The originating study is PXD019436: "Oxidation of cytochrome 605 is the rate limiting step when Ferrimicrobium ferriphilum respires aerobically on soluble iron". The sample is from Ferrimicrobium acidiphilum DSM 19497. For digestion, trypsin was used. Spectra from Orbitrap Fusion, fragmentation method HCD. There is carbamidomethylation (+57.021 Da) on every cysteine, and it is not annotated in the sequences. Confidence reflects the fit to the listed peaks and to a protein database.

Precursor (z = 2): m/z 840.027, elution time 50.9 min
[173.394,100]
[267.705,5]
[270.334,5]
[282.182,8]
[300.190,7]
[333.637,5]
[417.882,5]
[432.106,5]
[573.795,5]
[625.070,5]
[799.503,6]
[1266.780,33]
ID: VVTIPASLVAVLLIDR
Reliability: low
Matched peaks:
[173.394,100] [none]
[267.705,5] [none]
[270.334,5] [none]
[282.182,8] [b_3-H2O]
[300.190,7] [b_3]
[333.637,5] [none]
[417.882,5] [none]
[432.106,5] [none]
[573.795,5] [none]
[625.070,5] [none]
[799.503,6] [y_7]
[1266.780,33] [y_12]